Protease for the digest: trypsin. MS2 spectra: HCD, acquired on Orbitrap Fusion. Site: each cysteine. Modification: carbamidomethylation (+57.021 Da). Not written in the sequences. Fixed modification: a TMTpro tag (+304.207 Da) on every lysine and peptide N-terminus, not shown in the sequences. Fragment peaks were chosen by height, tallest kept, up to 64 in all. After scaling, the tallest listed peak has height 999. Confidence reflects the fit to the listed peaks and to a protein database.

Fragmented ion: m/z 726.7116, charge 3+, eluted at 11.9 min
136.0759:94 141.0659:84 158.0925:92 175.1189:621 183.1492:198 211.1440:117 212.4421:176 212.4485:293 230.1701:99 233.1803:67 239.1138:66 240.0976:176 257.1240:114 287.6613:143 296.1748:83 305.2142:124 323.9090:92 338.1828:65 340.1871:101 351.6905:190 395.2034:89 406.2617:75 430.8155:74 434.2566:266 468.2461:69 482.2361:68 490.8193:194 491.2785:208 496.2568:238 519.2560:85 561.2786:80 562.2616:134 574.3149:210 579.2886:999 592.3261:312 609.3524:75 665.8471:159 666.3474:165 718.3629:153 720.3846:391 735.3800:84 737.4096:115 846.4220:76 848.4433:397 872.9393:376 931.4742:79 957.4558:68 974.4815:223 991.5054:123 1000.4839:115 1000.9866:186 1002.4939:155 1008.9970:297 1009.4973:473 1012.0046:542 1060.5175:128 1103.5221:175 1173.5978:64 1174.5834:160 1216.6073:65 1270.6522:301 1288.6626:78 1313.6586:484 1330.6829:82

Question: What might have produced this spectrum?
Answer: EGTQQPIEQQRPSGYR
Chance of being right: 99%
Alternative assignments: none found

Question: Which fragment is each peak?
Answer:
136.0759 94 immonium Y
141.0659 84 unknown
158.0925 92 y(1)-NH3
175.1189 621 y(1)
183.1492 198 internal-PI-CO
211.1440 117 internal-PI
212.4421 176 unknown
212.4485 293 unknown
230.1701 99 unknown
233.1803 67 unknown
239.1138 66 unknown
240.0976 176 unknown
257.1240 114 internal-QQ
287.6613 143 unknown
296.1748 83 unknown
305.2142 124 cleaved tag
323.9090 92 unknown
338.1828 65 y(2)
340.1871 101 internal-PIE
351.6905 190 unknown
395.2034 89 y(3)
406.2617 75 a(1)
430.8155 74 unknown
434.2566 266 b(1)
468.2461 69 internal-QPIE
482.2361 68 y(4)
490.8193 194 unknown
491.2785 208 b(2)
496.2568 238 y(8)++
519.2560 85 unknown
561.2786 80 y(5)-H2O
562.2616 134 y(5)-NH3
574.3149 210 b(3)-H2O
579.2886 999 y(5)
592.3261 312 b(3)
609.3524 75 unknown
665.8471 159 y(11)++
666.3474 165 y(11)++ M+1
718.3629 153 y(6)-NH3
720.3846 391 b(4)
735.3800 84 unknown
737.4096 115 unknown
846.4220 76 y(7)-NH3
848.4433 397 b(5)
872.9393 376 y(15)++
931.4742 79 unknown
957.4558 68 unknown
974.4815 223 y(8)-NH3
991.5054 123 y(8)
1000.4839 115 unknown
1000.9866 186 unknown
1002.4939 155 unknown
1008.9970 297 unknown
1009.4973 473 unknown
1012.0046 542 unknown
1060.5175 128 unknown
1103.5221 175 y(9)-NH3
1173.5978 64 unknown
1174.5834 160 unknown
1216.6073 65 y(10)-NH3
1270.6522 301 unknown
1288.6626 78 unknown
1313.6586 484 y(11)-NH3
1330.6829 82 y(11)

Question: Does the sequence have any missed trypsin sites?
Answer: Missed cleavages: none.

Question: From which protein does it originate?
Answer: Immunoglobulin superfamily member 1 (Igsf1, Q925N6), residues 1085 to 1100.

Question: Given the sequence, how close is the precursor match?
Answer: Error -0.9 ppm vs. calculated m/z 726.7123.